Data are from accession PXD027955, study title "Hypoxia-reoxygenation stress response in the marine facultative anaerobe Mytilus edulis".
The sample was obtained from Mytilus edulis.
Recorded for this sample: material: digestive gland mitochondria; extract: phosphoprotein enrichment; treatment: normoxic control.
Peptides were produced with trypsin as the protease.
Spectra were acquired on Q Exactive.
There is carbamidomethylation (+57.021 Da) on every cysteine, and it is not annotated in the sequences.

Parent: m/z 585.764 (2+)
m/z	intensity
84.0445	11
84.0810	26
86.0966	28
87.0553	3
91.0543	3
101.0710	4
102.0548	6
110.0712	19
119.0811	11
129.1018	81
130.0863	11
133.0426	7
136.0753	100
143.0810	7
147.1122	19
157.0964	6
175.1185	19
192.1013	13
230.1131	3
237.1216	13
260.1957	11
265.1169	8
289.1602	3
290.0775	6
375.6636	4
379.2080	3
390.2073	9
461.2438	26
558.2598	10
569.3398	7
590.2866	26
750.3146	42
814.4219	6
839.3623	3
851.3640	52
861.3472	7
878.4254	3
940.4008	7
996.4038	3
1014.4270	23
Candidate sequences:
- GVYTCEATNR 99%
Modifications: only the fixed ones
Monoisotopic mass: 1169.5135 Da
Share of listed intensity explained: 69%
Backbone bonds with an ion: 8 of 9
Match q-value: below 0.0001
Peak assignments:
- immonium E-H2O, 84.0445
- immonium N, 87.0553
- immonium E, 102.0548
- a2, 129.1018
- immonium C(cam), 133.0426
- immonium Y, 136.0753
- b2, 157.0964
- y1, 175.1185
- internal-YT-CO, 237.1216
- internal-YT, 265.1169
- y2, 289.1602
- internal-CE, 290.0775
- y6(2+), 375.6636
- y3, 390.2073
- y4, 461.2438
- y5, 590.2866
- y6, 750.3146
- y7, 851.3640
- b9, 996.4038
- y8, 1014.4270